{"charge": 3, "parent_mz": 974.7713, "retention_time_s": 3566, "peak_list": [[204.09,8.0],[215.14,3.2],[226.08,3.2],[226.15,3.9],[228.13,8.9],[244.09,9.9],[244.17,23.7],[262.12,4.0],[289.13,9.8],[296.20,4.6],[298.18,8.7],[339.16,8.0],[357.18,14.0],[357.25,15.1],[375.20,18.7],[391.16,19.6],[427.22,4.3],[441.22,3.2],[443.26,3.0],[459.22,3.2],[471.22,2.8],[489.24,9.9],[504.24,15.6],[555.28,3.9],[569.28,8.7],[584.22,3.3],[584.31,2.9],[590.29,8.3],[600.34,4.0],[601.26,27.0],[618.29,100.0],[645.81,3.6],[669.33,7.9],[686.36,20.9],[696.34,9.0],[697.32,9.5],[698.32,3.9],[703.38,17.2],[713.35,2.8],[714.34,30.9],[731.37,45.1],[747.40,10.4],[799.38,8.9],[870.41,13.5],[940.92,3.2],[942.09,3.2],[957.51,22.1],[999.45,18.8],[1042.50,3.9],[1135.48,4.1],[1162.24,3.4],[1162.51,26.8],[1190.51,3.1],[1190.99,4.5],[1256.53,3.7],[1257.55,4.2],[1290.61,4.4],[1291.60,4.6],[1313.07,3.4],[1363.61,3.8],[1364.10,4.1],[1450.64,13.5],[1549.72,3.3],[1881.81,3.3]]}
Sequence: VPTIDQC[+57.0215]DISDEVC[+57.0215]KYEATEQHER 99%
Chemical formula: C120H188N34O47S2
Calculated monoisotopic mass: 2921.2808 Da
Error: +3.9 ppm
Protein match: NADH dehydrogenase [ubiquinone] 1 beta subcomplex subunit 10 (DPMN_024035, A0A9D4RBX6)
Protein's organism: Dreissena polymorpha
Precursor neutral mass: 2921.292 Da
Peak identities: b3 (298.18), y3 (441.22), y4 (569.28), y10^2 (645.81), y5 (698.32), y6 (799.38), y7 (870.41), y15^2 (940.92), y8 (999.45), b9 (1042.50), y9 (1162.51), y19-NH3^2 (1190.51), y20^2 (1256.53), y10 (1290.61), y21^2 (1313.07), y11 (1450.64), y12 (1549.72)

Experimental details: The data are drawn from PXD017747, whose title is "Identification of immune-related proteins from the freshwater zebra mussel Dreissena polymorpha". Material from Dreissena polymorpha was analysed. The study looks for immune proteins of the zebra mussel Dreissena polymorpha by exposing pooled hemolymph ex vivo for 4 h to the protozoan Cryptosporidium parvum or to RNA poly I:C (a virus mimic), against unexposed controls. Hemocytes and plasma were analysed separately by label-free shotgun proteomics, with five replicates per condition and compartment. Enzymatic digestion was performed using trypsin. The mass spectrometer used for acquisition was Q Exactive HF.